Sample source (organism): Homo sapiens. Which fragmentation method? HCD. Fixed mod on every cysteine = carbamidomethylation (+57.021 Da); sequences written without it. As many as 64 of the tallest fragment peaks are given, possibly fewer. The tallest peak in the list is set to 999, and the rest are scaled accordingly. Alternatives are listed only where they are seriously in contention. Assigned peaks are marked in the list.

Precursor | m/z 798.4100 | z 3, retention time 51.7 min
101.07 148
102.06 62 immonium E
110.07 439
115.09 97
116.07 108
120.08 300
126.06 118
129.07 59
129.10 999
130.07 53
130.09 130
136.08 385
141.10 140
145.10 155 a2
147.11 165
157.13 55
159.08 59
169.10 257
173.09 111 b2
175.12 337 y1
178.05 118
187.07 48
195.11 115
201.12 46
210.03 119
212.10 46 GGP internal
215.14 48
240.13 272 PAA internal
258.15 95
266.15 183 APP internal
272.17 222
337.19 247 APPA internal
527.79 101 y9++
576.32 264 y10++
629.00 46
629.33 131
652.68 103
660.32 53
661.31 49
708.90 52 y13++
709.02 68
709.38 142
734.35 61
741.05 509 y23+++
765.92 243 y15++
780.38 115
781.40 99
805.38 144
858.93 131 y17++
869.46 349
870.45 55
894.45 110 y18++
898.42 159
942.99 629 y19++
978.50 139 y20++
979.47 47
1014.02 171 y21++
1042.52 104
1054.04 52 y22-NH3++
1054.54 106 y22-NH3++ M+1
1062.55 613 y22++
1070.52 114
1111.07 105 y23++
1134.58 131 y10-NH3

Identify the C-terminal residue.
Arginine, written R.

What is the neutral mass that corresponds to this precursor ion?
Result 2392.208 Da; calc: (m/z − 1.00728) × 3.

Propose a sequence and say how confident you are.
TAPPAAPAGEGGPPAPPPNLTSNRR
How sure: strong
Competing matches: none